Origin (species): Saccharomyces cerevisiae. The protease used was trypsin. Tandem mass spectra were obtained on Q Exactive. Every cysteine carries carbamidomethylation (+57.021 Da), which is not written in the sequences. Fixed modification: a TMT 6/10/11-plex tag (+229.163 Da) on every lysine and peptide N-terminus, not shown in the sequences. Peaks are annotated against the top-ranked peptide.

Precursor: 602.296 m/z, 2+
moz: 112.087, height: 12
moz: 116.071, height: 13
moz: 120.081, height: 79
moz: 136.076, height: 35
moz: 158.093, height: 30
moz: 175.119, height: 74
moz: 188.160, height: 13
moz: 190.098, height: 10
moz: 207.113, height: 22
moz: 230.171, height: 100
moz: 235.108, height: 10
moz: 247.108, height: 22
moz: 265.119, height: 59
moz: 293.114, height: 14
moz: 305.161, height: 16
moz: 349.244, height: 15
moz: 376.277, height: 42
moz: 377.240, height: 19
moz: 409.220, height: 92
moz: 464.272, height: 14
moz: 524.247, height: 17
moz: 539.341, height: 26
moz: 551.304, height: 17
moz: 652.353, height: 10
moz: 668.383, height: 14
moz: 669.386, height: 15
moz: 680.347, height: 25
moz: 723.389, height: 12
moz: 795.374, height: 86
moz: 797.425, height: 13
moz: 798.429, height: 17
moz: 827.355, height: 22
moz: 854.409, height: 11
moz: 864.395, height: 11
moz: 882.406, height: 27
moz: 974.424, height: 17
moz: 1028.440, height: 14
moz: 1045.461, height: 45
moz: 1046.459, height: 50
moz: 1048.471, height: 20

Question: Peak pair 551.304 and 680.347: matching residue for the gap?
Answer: The residue matching the gap of 129.043 is glutamate (E), residue mass 129.043.

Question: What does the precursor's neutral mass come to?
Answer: (m/z − 1.00728) × 2 = 1202.577 Da.

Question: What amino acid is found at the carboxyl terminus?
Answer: The residue is arginine (R).

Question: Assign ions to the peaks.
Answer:
- 175.119: y1+
- 409.220: y3+
- 524.247: y4+
- 827.355: y7+
- 377.240: b1+
- 464.272: b2+
- 551.304: b3+
- 680.347: b4+
- 795.374: b5+
- 882.406: b6+
- 158.093: y1-NH3+
- 305.161: y2-NH3+
- 864.395: b6-H2O+
- 349.244: a1+
- 652.353: a4+
- 854.409: a6+
- 207.113: internal-SF-CO
- 235.108: internal-SF
- 112.087: Imm-R-NH3
- 120.081: Imm-F
- 230.171: cleaved tag

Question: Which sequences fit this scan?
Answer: {"FSSEDSFR": "firm, 99%"}

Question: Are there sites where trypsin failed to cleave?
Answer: The peptide contains none.

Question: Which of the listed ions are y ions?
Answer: y1, y3, y4 and y7.

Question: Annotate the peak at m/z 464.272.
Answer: The peak at m/z 464.272 is the ion b2+, which here means the first 2 residues (FS), charge 1+.